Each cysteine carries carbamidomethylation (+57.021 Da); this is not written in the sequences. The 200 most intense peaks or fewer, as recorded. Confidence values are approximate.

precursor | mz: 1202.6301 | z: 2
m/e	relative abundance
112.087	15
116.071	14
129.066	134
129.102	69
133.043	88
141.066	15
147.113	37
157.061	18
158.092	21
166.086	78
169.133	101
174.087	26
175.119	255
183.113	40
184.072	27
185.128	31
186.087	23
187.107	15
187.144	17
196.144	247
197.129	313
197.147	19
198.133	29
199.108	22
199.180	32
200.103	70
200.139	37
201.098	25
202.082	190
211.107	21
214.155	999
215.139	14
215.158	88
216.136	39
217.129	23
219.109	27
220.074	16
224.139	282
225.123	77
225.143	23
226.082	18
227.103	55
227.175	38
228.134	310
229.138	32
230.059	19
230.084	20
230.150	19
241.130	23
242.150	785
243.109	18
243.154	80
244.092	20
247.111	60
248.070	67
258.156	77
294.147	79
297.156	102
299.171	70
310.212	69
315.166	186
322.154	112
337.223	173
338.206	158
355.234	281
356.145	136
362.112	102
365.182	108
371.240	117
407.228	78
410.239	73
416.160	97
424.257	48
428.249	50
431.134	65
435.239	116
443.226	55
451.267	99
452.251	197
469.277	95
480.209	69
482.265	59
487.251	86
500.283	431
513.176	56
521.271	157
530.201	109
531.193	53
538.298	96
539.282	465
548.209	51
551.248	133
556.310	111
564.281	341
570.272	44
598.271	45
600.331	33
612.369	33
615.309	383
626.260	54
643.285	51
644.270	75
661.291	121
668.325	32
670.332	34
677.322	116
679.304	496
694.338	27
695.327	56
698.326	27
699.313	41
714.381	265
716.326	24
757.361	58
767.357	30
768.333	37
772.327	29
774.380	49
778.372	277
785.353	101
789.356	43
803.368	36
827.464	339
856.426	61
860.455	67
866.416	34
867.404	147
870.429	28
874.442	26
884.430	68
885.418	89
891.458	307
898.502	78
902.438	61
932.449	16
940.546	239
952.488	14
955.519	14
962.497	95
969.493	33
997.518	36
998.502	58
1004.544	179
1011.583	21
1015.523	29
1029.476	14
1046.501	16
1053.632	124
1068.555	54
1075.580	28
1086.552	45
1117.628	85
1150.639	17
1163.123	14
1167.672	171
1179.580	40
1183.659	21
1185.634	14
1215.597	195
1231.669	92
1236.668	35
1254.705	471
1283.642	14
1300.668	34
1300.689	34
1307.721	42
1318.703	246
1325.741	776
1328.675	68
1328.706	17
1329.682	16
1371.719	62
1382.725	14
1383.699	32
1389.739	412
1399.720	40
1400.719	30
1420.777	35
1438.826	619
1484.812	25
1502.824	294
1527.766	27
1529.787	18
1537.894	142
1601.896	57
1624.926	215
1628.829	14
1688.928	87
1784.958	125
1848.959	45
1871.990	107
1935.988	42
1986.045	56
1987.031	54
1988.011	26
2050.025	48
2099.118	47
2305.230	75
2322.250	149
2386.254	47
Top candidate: QIINSCSVIASNLLLVDEIM(ox)R
Conf.: 55%
Runners-up: QILNSCSVIASNLLLVDEIM(ox)R (40%)
These differ only by I and L, which have the same mass.
Precursor neutral mass: 2403.246 Da
Interpreted peaks (best match): 112.087 = immonium R-NH3; 133.043 = immonium C(cam); 158.092 = y1-NH3; 174.087 = NS-CO internal; 175.119 = y1; 184.072 = NS-H2O internal; 185.128 = IA internal; 187.107 = SV internal; 199.180 = II-CO internal; 200.139 = IN-CO internal; 202.082 = NS internal; 214.155 = a2; 215.158 = a2 isotope; 220.074 = SC-CO internal; 224.139 = b2-H2O; 225.123 = b2-NH3; 225.143 = b2-H2O isotope; 227.175 = II internal; 228.134 = IN internal; 229.138 = IN internal isotope; 230.059 = SC-H2O internal; 242.150 = b2; 243.154 = b2 isotope; 248.070 = SC internal; 258.156 = y2-CH4SO; 297.156 = INS-H2O internal; 315.166 = INS internal; 322.154 = y2; 337.223 = b3-H2O; 338.206 = b3-NH3; 355.234 = b3; 362.112 = NSC internal; 371.240 = y3-CH4SO; 428.249 = IINS internal; 435.239 = y3; 451.267 = b4-H2O; 452.251 = b4-NH3; 469.277 = b4; 500.283 = y4-CH4SO; 538.298 = b5-H2O; 539.282 = b5-NH3; 556.310 = b5; 564.281 = y4; 615.309 = y5-CH4SO; 661.291 = y5-H2O; 679.304 = y5; 698.326 = b6-H2O; 699.313 = b6-NH3; 714.381 = y6-CH4SO; 778.372 = y6; 803.368 = b7; 827.464 = y7-CH4SO; 874.442 = y7-NH3; 884.430 = b8-H2O; 885.418 = b8-NH3; 891.458 = y7; 902.438 = b8; 940.546 = y8-CH4SO; 997.518 = b9-H2O; 998.502 = b9-NH3; 1004.544 = y8; 1015.523 = b9; 1053.632 = y9-CH4SO; 1068.555 = b10-H2O; 1086.552 = b10; 1117.628 = y9; 1167.672 = y10-CH4SO; 1231.669 = y10; 1254.705 = y11-CH4SO; 1300.689 = y11-H2O; 1318.703 = y11; 1325.741 = y12-CH4SO; 1371.719 = y12-H2O; 1383.699 = b13-NH3; 1389.739 = y12; 1438.826 = y13-CH4SO; 1484.812 = y13-H2O; 1502.824 = y13; 1537.894 = y14-CH4SO; 1601.896 = y14; 1624.926 = y15-CH4SO; 1688.928 = y15; 1784.958 = y16-CH4SO; 1848.959 = y16; 1871.990 = y17-CH4SO; 1935.988 = y17; 2050.025 = y18; 2099.118 = y19-CH4SO

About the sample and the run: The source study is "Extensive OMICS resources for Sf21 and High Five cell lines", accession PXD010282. Species listed for the study: Spodoptera frugiperda and Trichoplusia ni. Sample details: strain: Sf21; material: cells; extract: tryptic peptides, high pH reversed-phase prefractionated; method: MaxQuant Andromeda peak list, HCD FTMS. Peptides were produced with trypsin as the protease. Fragment peaks have been charge-reduced to 1+ wherever their charge could be determined.